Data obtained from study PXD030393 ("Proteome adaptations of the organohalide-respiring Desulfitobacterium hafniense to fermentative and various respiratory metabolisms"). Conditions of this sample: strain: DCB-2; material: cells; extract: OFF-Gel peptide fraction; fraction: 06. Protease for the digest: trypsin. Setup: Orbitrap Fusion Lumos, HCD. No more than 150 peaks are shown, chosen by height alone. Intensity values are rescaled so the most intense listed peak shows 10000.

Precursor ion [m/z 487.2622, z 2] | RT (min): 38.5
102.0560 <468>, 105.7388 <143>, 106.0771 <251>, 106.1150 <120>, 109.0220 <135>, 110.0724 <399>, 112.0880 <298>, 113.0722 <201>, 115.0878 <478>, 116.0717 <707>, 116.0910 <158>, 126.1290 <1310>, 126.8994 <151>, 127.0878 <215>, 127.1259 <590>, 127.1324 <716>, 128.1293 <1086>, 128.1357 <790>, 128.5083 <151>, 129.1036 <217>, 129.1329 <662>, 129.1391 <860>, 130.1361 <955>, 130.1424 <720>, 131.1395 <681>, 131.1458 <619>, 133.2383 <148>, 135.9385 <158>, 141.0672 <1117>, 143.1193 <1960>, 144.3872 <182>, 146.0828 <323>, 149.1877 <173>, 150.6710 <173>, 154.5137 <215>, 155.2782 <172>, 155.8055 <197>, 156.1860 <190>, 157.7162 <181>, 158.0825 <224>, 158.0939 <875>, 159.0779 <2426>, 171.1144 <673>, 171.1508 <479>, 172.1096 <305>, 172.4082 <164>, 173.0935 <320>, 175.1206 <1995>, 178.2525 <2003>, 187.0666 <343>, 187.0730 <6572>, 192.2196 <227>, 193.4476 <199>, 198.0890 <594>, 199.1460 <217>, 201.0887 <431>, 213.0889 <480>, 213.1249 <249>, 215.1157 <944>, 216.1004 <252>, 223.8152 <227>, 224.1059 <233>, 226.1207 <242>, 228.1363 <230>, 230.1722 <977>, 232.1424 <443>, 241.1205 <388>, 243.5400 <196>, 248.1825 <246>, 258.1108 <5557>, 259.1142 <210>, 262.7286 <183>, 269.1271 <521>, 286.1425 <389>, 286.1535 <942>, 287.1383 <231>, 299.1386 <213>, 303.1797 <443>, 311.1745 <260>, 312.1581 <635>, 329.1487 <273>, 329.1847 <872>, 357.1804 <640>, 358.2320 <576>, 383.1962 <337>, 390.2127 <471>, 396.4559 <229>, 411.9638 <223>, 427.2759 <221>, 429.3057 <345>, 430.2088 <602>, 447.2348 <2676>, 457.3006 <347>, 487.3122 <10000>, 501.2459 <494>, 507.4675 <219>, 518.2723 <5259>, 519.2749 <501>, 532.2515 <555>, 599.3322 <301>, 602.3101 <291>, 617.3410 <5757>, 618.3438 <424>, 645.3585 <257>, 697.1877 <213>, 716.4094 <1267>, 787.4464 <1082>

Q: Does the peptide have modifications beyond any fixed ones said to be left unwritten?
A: No modification to report.

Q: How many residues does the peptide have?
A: 11 residues long.

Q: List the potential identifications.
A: GEAVVAGSAGR (secure)

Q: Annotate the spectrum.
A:
m/z 175.1206: y1
m/z 232.1424: y2
m/z 303.1797: y3
m/z 390.2127: y4
m/z 447.2348: y5
m/z 518.2723: y6
m/z 617.3410: y7
m/z 716.4094: y8
m/z 787.4464: y9
m/z 187.0730: b2
m/z 258.1108: b3
m/z 357.1804: b4
m/z 158.0939: y1-NH3
m/z 215.1157: y2-NH3
m/z 286.1535: y3-NH3
m/z 430.2088: y5-NH3
m/z 501.2459: y6-NH3
m/z 599.3322: y7-H2O
m/z 159.0779: a2
m/z 329.1847: a4
m/z 143.1193: int. AV-CO
m/z 171.1144: int. AV
m/z 171.1508: int. VV-CO
m/z 173.0935: int. EA-CO
m/z 198.0890: int. AGS-H2O
m/z 199.1460: int. VV
m/z 201.0887: int. EA
m/z 216.1004: int. AGS
m/z 228.1363: int. VAG
m/z 287.1383: int. AGSA
m/z 102.0560: imm(E)
m/z 112.0880: imm(R-NH3)
m/z 126.1290: tag reporter
m/z 127.1259: tag reporter
m/z 127.1324: tag reporter
m/z 128.1293: tag reporter
m/z 128.1357: tag reporter
m/z 129.1329: tag reporter
m/z 129.1391: tag reporter
m/z 130.1361: tag reporter
m/z 130.1424: tag reporter
m/z 131.1395: tag reporter
m/z 131.1458: tag reporter
m/z 259.1142: b3 isotope
m/z 519.2749: y6 isotope
m/z 618.3438: y7 isotope